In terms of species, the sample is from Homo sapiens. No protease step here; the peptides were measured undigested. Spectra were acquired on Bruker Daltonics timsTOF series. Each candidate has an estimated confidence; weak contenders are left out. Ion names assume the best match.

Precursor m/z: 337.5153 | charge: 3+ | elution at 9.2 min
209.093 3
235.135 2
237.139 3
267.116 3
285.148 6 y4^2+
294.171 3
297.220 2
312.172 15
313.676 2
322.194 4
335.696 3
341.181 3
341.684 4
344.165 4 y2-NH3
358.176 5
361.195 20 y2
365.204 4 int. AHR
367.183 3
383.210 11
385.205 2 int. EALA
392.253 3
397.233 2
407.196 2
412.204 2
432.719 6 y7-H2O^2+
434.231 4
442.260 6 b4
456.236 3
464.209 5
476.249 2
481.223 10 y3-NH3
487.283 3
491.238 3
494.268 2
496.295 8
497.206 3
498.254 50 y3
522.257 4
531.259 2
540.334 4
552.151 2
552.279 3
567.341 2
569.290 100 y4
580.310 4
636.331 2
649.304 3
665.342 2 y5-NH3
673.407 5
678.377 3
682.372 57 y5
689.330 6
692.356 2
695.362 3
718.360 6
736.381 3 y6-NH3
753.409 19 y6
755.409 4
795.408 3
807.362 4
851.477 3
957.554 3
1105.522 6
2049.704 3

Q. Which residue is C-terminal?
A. Tryptophan [W].

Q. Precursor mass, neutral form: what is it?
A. M = (m/z − 1.00728) × 3 = 1009.524 Da.

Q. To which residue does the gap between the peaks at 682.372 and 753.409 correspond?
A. gap=71.037; residue=alanine (A); residue mass=71.037

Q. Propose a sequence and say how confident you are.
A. KEALAHRW
Probability: 0.90

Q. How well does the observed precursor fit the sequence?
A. Using the theoretical m/z of 337.5225, one obtains an error of -21.4 ppm.

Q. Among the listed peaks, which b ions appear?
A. b4.